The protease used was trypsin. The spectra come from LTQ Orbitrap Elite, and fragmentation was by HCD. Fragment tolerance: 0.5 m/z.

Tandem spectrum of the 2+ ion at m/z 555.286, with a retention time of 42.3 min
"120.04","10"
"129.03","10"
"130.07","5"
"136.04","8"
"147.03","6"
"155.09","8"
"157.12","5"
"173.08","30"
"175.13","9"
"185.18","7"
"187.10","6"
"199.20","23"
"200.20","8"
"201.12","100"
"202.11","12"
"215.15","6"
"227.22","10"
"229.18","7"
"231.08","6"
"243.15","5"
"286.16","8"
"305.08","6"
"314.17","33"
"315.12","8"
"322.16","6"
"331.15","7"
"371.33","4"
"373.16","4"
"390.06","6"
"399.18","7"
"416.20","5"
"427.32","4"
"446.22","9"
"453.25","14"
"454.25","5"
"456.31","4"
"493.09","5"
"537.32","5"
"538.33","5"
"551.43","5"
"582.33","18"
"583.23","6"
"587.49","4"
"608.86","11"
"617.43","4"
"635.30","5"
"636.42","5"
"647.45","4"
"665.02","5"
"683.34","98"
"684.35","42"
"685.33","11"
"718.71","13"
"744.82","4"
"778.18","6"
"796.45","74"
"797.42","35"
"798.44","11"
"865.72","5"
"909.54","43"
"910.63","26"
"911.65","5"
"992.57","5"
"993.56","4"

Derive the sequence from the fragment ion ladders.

The neutral mass is 1108.557 Da for the 2+ precursor at m/z 555.286.

For the y series, read from the C-terminus and start from water plus a proton (19.018):
y1 175.13: +156.11 = R
y2 322.16: +147.03 = F
y3 453.25: +131.09 = M
y4 582.33: +129.08 = E
y5 683.34: +101.01 = T
y6 796.45: +113.11 = L/I
y7 909.54: +113.09 = L/I
Step from the final y ion to the whole peptide (MH+): 200.02 = a gap, perhaps A + E, or C + P, or L/I + S, or T + V

b ions in order from the N-terminus, measured from a proton (1.007):
b2 201.12: +200.11 = a gap, perhaps A + E, or C + P, or L/I + S, or T + V
b3 314.17: +113.05 = L/I
b4 427.32: +113.15 = L/I

Partial sequence: [gap 200.11]LLTEMFR. L stands for leucine or isoleucine, which have the same mass.

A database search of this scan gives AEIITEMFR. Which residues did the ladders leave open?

200.11: AE, 200.080 by calculation
Total: 1108.559 Da calculated, 1108.557 Da from the precursor.

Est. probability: 99%
Ions assigned:
201.12	b2
683.34	y5
796.45	y6
909.54	y7
684.35	y5 isotope
797.42	y6 isotope
314.17	b3
173.08	a2
910.63	y7 isotope
582.33	y4
453.25	y3
120.04	imm F
446.22	y7-H2O 2+
175.13	y1
286.16	a3
583.23	y4 isotope
322.16	y2
454.25	y3 isotope
157.12	y1-H2O
427.32	b4